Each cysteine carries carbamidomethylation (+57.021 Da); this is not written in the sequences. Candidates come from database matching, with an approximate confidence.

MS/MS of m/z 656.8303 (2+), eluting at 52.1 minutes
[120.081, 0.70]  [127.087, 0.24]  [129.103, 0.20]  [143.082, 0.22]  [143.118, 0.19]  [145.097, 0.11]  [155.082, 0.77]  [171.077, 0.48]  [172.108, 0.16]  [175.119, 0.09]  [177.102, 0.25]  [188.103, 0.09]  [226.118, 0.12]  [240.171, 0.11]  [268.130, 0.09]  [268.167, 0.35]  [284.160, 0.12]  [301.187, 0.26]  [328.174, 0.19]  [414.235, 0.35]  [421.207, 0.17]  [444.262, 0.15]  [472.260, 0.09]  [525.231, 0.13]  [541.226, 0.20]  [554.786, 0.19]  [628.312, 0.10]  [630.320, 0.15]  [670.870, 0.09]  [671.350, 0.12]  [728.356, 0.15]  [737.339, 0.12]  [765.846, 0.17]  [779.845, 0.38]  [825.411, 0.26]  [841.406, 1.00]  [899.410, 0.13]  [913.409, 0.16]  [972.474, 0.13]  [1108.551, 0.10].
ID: GFPGLP(ox)GPSGEPGK [toss-up]
Observed mass: 1311.646 Da
Explained peaks: 301.187 (y3); 728.356 (y8); 841.406 (y9); 421.207 (y9++); 554.786 (y12++); 472.260 (b5); 129.103 (y1-H2O); 284.160 (y3-NH3); 177.102 (a2); 444.262 (a5); 268.130 (internal-P(ox)GP); 268.167 (internal-PGL); 525.231 (internal-PSGEPG); 541.226 (internal-P(ox)GPSGE); 120.081 (imm F)

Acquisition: Organism of origin: Homo sapiens. Proteolysis was carried out with trypsin. Instrument: Q Exactive.